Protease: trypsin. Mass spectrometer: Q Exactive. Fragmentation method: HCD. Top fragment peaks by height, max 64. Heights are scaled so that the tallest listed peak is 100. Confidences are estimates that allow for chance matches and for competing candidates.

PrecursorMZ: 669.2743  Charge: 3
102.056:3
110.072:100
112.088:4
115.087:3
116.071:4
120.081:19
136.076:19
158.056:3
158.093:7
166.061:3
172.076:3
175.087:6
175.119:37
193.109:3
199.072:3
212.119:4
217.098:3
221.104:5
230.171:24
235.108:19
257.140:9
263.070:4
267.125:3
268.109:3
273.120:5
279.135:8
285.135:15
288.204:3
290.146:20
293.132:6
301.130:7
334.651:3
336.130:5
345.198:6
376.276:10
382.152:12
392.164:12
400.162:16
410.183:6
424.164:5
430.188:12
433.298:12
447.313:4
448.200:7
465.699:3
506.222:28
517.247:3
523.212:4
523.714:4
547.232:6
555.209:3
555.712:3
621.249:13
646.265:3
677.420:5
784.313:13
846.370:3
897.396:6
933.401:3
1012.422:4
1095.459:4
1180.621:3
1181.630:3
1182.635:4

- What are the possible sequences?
  * DFHFYHM(+15.99)DLYDSEDR (confidence 0.95)

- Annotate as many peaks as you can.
  102.056 is immonium E, 110.072 is immonium H, 112.088 is immonium R-NH3, 120.081 is immonium F, 136.076 is immonium Y, 158.093 is y1-NH3, 175.119 is y1, 235.108 is a2, 257.140 is internal FH-CO, 263.070 is internal M(+15.99)D, 273.120 is y2-NH3, 285.135 is internal FH, 290.146 is y2, 301.130 is internal YH, 382.152 is b3-H2O, 400.162 is b3, 448.200 is internal HFY, 506.222 is y4, 547.232 is b4, 555.209 is b8++, 555.712 is b8++ iso1, 621.249 is y5, 784.313 is y6, 897.396 is y7, 1012.422 is y8, 1095.459 is y9-CH4SO

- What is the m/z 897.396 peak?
  Peak m/z 897.396 -> y7: the last 7 residues (LYDSEDR), charge 1+.

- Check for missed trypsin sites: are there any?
  Missed cleavages: none.

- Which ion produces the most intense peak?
  The peak at m/z 110.072 is the ion immonium H, which here means the immonium ion of histidine.

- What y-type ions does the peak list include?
  y1, y2, y4, y5, y6, y7 and y8.